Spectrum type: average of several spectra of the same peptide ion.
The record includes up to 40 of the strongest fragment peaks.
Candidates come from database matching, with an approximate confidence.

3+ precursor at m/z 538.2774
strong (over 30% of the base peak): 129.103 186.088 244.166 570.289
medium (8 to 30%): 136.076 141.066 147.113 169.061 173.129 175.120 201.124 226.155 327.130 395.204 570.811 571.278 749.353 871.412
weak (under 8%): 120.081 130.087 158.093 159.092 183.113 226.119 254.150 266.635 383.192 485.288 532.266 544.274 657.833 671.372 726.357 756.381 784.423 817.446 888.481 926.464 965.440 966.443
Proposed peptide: ANITVN(+0.98)KN(+0.98)SVPNDPK (95%)
Calculated mass: 1611.8104 Da
Intensity explained: 65%
Backbone bonds with an ion: 7 of 14
Protein match: Serine hydroxymethyltransferase (glyA, P0A825)
Residues: 340-354
Taxon: Escherichia coli
Identified fragments: 129.103 = y1-H2O | 130.087 = y1-NH3 | 147.113 = y1 | 158.093 = a2 | 169.061 = b2-NH3 | 173.129 = internal TV-CO | 183.113 = internal TV-H2O | 186.088 = b2 | 201.124 = internal TV | 226.155 = y2-H2O | 244.166 = y2 | 327.130 = internal PND | 383.192 = b4-NH3 | 570.289 = y5 | 657.833 = y12++ | 756.381 = y7 | 871.412 = y8 | 926.464 = b9-H2O

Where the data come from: Species: Escherichia coli. Fragmentation technique: HCD.